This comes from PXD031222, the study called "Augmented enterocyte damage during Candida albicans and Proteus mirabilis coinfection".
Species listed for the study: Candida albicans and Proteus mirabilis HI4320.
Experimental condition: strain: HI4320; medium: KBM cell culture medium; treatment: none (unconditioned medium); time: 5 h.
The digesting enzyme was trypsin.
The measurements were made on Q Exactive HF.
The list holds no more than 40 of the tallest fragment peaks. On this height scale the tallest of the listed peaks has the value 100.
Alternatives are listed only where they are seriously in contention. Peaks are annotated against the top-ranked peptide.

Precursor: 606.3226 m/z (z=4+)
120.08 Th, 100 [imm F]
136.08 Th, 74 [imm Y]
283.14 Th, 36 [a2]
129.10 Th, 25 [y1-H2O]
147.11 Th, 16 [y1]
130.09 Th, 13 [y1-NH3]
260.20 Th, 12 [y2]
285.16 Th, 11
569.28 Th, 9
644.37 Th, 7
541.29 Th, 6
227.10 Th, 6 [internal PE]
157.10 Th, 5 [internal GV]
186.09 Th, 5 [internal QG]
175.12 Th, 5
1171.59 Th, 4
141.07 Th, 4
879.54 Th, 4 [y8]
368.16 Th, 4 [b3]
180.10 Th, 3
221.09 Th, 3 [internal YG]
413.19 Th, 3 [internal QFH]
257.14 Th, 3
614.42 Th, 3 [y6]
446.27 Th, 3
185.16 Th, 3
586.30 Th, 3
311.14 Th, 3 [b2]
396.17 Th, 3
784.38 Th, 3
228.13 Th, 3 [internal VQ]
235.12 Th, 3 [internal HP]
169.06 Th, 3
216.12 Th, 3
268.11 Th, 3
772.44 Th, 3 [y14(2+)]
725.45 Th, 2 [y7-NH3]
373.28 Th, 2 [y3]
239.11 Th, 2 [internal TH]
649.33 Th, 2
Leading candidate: FYGVQFHPEVTHTHQGLAILK
Est. probability: 90%
Molecular formula: C114H168N30O29
Bond coverage: 8 of 20
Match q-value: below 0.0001
Neutral mass: 2421.261 Da
Order taken from the database: F1-Y2, V4-H7, P8-T13, H14-Q15, G16-A18